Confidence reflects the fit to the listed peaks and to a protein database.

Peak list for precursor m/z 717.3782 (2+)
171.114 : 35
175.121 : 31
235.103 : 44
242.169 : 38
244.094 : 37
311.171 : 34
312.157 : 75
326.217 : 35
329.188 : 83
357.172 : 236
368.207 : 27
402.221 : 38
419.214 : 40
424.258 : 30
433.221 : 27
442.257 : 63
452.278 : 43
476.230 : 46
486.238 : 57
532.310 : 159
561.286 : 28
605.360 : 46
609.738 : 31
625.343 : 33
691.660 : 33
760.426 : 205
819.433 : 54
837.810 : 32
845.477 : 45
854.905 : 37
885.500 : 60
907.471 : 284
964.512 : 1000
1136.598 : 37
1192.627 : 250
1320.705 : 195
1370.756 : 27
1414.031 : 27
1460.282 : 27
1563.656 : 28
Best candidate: LGADLGFLDLTE[Methyl]R (confidence 0.85)
Monoisotopic mass: 1432.7562 Da
Bond coverage: 8 of 12
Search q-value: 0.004
Observed mass: 1432.742 Da
Order not fixed by the main ion series: G6-F7, L8-D9, L10-E12
Interpreted peaks: 175.121 [y1] | 532.310 [y4] | 760.426 [y6] | 964.512 [y8] | 1192.627 [y10] | 1320.705 [y12] | 171.114 [b2] | 357.172 [b4] | 244.094 [internal-GAD]

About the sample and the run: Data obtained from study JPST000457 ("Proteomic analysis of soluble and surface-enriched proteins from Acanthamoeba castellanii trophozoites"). The study profiles proteins of Acanthamoeba castellanii trophozoites to find candidates for immunodiagnosis and host infection. Soluble and surface-enriched protein fractions were separated by SDS-PAGE, and excised gel bands were analysed by LC-MS/MS. Recorded for this sample: organism: Acanthamoeba castellanii; material: trophozoite cells; method: SDS-PAGE gel bands, nanoESI LC-MS/MS. Protease: trypsin.